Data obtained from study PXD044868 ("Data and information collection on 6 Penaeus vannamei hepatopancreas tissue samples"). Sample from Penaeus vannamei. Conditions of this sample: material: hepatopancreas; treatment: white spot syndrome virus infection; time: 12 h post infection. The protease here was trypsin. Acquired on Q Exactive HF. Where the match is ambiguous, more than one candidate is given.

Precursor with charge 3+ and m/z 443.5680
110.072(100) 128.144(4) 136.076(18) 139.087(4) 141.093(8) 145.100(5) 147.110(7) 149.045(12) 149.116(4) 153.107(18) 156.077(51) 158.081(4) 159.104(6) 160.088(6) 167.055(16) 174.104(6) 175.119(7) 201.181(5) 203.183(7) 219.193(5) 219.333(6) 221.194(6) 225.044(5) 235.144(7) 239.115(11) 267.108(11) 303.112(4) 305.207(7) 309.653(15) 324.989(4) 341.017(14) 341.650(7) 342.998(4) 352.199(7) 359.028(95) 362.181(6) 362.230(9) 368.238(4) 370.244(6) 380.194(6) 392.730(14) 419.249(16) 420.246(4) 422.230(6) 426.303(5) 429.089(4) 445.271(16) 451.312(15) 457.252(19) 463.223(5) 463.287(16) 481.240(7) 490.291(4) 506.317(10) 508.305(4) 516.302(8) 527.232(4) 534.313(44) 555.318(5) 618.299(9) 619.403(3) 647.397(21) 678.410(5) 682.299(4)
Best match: (+304.21)-GTAIHELM(+15.99)H
Estimated confidence: 99%
PTMs: an iTRAQ 8-plex tag on the N-terminus and oxidation on M8
Chemical formula: C50[13C]7H93N16[15N]O17S
Intensity explained: 50%
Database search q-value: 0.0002
Protein match: Metalloendopeptidase (C7M84_020532, A0A3R7QAF3)
Position in protein: 147-155
Taxon: Penaeus vannamei
Neutral mass: 1327.682 Da
Cleavage: one end was not made by the enzyme
Ions assigned: 110.072 imm H, 156.077 y1, 239.115 y2-CH4SO, 267.108 HE internal, 303.112 y2, 309.653 y5-CH4SO++, 341.650 y5++, 362.230 b1, 392.730 b5++, 422.230 p-CH4SO+++, 445.271 b2-H2O, 457.252 b6++, 463.287 b2, 481.240 y4-CH4SO, 506.317 a3, 516.302 b3-H2O, 527.232 y4-H2O, 534.313 b3, 618.299 y5-CH4SO, 619.403 a4, 647.397 b4, 682.299 y5